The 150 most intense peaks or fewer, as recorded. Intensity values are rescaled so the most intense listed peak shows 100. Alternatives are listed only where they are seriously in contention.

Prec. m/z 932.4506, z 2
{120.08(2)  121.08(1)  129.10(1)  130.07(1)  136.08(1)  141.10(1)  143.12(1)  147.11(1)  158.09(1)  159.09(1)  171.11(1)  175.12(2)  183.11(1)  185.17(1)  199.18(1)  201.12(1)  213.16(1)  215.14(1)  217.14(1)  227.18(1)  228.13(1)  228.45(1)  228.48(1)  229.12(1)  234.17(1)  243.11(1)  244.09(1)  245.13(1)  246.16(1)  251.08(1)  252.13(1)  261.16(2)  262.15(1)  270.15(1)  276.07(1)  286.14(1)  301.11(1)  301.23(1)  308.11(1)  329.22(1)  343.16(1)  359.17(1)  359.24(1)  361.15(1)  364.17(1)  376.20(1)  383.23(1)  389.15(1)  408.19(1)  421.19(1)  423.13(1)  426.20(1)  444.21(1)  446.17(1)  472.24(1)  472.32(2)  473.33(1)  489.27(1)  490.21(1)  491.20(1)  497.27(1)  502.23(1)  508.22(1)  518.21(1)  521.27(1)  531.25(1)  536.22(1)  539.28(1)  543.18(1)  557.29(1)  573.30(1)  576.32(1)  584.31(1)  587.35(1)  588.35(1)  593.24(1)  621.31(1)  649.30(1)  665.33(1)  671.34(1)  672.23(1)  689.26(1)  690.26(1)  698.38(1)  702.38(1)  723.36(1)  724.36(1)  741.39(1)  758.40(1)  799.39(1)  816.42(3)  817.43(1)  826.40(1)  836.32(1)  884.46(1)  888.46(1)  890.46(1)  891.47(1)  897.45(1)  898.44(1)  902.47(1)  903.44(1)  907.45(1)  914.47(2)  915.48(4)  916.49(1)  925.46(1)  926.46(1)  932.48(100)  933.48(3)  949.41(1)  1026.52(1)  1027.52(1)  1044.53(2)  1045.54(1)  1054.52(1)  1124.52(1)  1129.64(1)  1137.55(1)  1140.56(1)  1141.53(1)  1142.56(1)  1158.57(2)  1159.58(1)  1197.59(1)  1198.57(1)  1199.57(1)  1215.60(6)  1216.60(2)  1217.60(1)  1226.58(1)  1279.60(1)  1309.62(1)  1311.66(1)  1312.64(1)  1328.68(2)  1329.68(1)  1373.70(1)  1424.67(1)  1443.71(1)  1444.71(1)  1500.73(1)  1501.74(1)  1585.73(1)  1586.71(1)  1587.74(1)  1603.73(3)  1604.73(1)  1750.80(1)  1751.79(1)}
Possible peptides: {"IFCGDLGNEVNDDILAR": "99%"}
Modifications: none; Elemental formula: C79H126N22O28S; Calculated mass: 1862.8833 Da; Precursor error: +1.8 ppm; Matched intensity: 27%; Cleavages seen: 16 of 16; Source protein: RNA-binding protein 42 (RBM42, Q9BTD8); Measured neutral mass: 1862.887 Da; Residues whose order the peaks leave open: none
Interpreted peaks:
mz,ion
1215.60,y11
816.42,y7
1603.73,y15
120.08,imm(F)
175.12,y1
1328.68,y12
1216.60,y11 iso1
1044.53,y9
261.16,b2
1158.57,y10
472.32,y4
587.35,y5
423.13,internal FCGD
536.22,b5
1604.73,y15 iso1
1500.73,y14
359.24,y3
1198.57,y11-NH3
702.38,y6
246.16,y2
518.21,b5-H2O
276.07,internal CGD
1329.68,y12 iso1
1045.54,y9 iso1
1159.58,y10 iso1
251.08,internal FC
1443.71,y13
389.15,internal CGDL
817.43,y7 iso1
1026.52,y9-H2O
621.31,a6
1501.74,y14 iso1
1750.80,y16
364.17,b3
1586.71,y15-NH3
308.11,internal FCG
343.16,internal NEV
1197.59,y11-H2O
1311.66,y12-NH3
286.14,internal GDL
799.39,y7-NH3
1444.71,y13 iso1
949.41,b9
649.30,b6
473.33,y4 iso1
158.09,y1-NH3
1140.56,y10-H2O
1217.60,y11 iso2
143.12,internal LG-CO
1199.57,y11-NH3 iso1
244.09,internal NE
588.35,y5 iso1
1027.52,y9-H2O iso1
121.08,imm(F) iso1
1751.79,y16 iso1
1585.73,y15-H2O
301.11,internal GNE
171.11,internal LG
421.19,b4
Likely co-fragmented peptide: IITLDTATEIEGLSTGCK, charge 2, m/z 932.98; its peaks: y1 147.11, b2 227.18, y4 408.19, y7 665.33, y9 907.45, y11 1137.55, y13 1309.62

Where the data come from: Sample origin: Homo sapiens. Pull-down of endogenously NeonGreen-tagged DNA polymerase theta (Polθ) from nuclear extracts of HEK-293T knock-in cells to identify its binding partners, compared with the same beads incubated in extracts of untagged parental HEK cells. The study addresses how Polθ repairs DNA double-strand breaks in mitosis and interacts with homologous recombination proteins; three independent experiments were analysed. Recorded for this sample: strain: HEK-293T; material: nuclear extract; extract: mNeonGreen-Trap immunoprecipitation. The digest was prepared with trypsin. Data were collected with HCD fragmentation on Orbitrap Exploris 480.